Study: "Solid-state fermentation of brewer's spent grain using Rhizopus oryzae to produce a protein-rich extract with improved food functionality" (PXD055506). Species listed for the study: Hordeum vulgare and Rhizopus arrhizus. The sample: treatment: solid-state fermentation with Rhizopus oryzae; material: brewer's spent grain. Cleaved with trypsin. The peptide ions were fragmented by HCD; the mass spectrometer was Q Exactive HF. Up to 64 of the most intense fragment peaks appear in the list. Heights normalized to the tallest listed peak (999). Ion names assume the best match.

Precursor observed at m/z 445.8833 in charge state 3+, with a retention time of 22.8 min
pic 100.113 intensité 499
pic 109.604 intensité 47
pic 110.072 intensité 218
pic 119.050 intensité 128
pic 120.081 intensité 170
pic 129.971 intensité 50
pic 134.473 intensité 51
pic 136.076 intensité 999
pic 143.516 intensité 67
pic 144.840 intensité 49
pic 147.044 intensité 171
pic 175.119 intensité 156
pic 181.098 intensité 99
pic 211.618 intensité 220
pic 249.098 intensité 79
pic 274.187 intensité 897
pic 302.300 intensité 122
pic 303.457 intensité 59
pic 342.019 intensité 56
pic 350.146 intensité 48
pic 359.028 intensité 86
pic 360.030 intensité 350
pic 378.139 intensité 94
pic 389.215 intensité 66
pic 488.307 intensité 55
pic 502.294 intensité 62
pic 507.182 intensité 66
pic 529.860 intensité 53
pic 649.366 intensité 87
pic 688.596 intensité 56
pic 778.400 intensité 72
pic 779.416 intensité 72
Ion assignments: 136.076 Imm-Y; 274.187 y2; 110.072 Imm-H; 120.081 Imm-F; 175.119 y1; 649.366 y5; 778.400 y6; 389.215 y3; 502.294 y4
Best hit: YQEHEFIDVR
Probability correct: 99%
Modifications: none
Calculated mass: 1334.6255 Da
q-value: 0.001
Order taken from the database: Y1-H4